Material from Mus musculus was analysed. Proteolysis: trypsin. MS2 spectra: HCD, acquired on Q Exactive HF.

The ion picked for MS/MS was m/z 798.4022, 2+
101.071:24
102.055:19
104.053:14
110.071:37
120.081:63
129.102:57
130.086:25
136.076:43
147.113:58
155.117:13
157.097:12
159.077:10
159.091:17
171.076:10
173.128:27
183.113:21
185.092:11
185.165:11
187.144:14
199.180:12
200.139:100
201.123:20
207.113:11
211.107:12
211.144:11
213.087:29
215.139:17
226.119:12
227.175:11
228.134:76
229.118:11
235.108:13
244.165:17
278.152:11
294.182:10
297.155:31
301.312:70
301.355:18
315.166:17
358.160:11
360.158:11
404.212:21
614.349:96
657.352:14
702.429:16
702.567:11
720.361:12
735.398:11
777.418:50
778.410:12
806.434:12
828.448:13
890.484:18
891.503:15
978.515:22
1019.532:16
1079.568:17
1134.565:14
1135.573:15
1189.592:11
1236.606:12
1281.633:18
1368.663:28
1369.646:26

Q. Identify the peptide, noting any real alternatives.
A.
* NLSFDELYPLGAEK (0.99)

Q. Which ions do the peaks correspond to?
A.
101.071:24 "unknown"
102.055:19 "E immonium"
104.053:14 "unknown"
110.071:37 "unknown"
120.081:63 "F immonium"
129.102:57 "y1-H2O"
130.086:25 "y1-NH3"
136.076:43 "Y immonium"
147.113:58 "y1"
155.117:13 "unknown"
157.097:12 "unknown"
159.077:10 "unknown"
159.091:17 "unknown"
171.076:10 "unknown"
173.128:27 "int. LS-CO"
183.113:21 "int. LS-H2O"
185.092:11 "unknown"
185.165:11 "unknown"
187.144:14 "unknown"
199.180:12 "unknown"
200.139:100 "a2"
201.123:20 "int. LS"
207.113:11 "int. SF-CO"
211.107:12 "b2-NH3"
211.144:11 "int. PL"
213.087:29 "unknown"
215.139:17 "unknown"
226.119:12 "unknown"
227.175:11 "unknown"
228.134:76 "b2"
229.118:11 "unknown"
235.108:13 "int. SF"
244.165:17 "unknown"
278.152:11 "unknown"
294.182:10 "unknown"
297.155:31 "b3-H2O"
301.312:70 "unknown"
301.355:18 "unknown"
315.166:17 "b3"
358.160:11 "int. DEL"
360.158:11 "unknown"
404.212:21 "y4"
614.349:96 "y6"
657.352:14 "unknown"
702.429:16 "unknown"
702.567:11 "unknown"
720.361:12 "unknown"
735.398:11 "unknown"
777.418:50 "y7"
778.410:12 "unknown"
806.434:12 "unknown"
828.448:13 "unknown"
890.484:18 "unknown"
891.503:15 "unknown"
978.515:22 "unknown"
1019.532:16 "y9"
1079.568:17 "unknown"
1134.565:14 "y10"
1135.573:15 "y10 isotope"
1189.592:11 "unknown"
1236.606:12 "unknown"
1281.633:18 "y11"
1368.663:28 "y12"
1369.646:26 "unknown"

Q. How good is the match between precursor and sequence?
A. Theoretical m/z 798.4012; mass error +1.2 ppm.

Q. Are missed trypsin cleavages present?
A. Zero missed sites.